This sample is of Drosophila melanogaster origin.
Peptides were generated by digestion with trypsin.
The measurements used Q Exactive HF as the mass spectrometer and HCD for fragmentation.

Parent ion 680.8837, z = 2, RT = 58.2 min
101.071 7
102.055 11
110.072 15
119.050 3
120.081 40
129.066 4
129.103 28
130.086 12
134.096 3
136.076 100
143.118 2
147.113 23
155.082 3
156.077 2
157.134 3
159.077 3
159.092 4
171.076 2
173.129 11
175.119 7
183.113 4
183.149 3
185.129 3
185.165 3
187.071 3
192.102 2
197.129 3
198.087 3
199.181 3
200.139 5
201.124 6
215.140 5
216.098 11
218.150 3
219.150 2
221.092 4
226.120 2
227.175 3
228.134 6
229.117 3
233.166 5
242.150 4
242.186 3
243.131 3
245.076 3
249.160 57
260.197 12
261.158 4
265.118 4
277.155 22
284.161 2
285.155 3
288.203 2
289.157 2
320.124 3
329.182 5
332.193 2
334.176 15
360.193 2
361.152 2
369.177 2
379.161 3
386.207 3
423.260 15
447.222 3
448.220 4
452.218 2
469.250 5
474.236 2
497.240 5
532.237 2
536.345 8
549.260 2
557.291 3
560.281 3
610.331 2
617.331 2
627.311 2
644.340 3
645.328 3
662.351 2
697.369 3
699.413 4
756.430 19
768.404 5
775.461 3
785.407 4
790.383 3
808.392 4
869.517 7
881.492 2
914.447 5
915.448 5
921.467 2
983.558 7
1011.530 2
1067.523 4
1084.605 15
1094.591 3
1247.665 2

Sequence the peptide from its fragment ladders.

Taking the precursor at m/z 680.8837 with its charge of 2+, we get a neutral mass of 1359.753 Da.

For the y series, read from the C-terminus and start from water plus a proton (19.018):
y1 147.113: +128.095 = K
y2 260.197: +113.084 = L/I
y3 423.260: +163.063 = Y
y4 536.345: +113.085 = L/I
y5 699.413: +163.068 = Y
y6 756.430: +57.017 = G
y7 869.517: +113.087 = L/I
y8 983.558: +114.041 = N
y9 1084.605: +101.047 = T
y10 1247.665: +163.060 = Y
Intact peptide (MH+) less the final y ion: 113.10 = L/I

For the b series, read from the N-terminus and start from a proton (1.007):
b2 277.155: +276.148 = maybe L/I + Y; order not shown
b ion 662.351: +385.196 = a stretch that the mass alone does not identify

LYTNLGYLYLK is the matched peptide, and its calculated mass is 1359.744 Da. The steps do not tell L from I, so the letters chosen there are not shown by the ladders.

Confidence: high, 99%
Peak assignments: [(129.103, "y1-H2O"), (130.086, "y1-NH3"), (136.076, "immonium Y"), (147.113, "y1"), (198.087, "int. TN-H2O"), (200.139, "int. NL-CO"), (216.098, "int. TN"), (221.092, "int. GY"), (228.134, "int. NL"), (242.186, "y2-H2O"), (249.160, "a2"), (260.197, "y2"), (265.118, "int. YT"), (277.155, "b2"), (285.155, "int. NLG"), (329.182, "int. TNL"), (334.176, "int. LGY"), (360.193, "b3-H2O"), (361.152, "int. YTN-H2O"), (379.161, "int. YTN"), (423.260, "y3"), (448.220, "int. NLGY"), (474.236, "b4-H2O"), (497.240, "int. GYLY"), (536.345, "y4"), (644.340, "b6-H2O"), (645.328, "b6-NH3"), (662.351, "b6"), (699.413, "y5"), (756.430, "y6"), (808.392, "b7-NH3"), (869.517, "y7"), (921.467, "b8-NH3"), (983.558, "y8"), (1084.605, "y9"), (1247.665, "y10")]